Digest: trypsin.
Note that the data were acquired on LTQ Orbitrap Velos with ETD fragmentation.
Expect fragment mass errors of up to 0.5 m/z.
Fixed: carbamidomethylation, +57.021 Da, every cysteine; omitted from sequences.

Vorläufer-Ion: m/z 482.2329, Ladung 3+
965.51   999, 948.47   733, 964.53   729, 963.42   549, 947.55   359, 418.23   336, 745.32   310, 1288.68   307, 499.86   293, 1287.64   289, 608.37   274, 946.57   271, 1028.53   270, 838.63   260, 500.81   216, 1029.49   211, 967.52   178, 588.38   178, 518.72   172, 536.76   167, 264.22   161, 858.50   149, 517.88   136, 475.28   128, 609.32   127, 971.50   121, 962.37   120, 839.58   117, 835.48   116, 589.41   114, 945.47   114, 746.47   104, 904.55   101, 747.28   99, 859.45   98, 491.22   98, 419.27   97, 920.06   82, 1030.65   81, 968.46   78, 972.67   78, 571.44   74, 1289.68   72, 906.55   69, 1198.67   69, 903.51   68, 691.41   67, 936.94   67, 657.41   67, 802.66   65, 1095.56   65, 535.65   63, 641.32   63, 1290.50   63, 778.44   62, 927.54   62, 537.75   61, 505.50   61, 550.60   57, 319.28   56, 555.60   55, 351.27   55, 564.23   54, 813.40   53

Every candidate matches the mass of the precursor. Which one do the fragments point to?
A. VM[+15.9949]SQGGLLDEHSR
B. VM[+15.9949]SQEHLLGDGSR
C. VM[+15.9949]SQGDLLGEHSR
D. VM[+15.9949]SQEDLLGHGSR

B; VM[+15.9949]SQEHLLGDGSR. The c and z ion matches total 5 for A, 14 for B, 5 for C and 8 for D.

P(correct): 99%
Marked peaks:
264.22: c(2)
351.27: c(3)
418.23: z(4)
475.28: z(5)
588.38: z(6)
608.37: c(5)
745.32: c(6)
838.63: z(8)
858.50: c(7)
967.52: z(9)
971.50: c(8)
1028.53: c(9)
1095.56: z(10)
1287.64: c(12)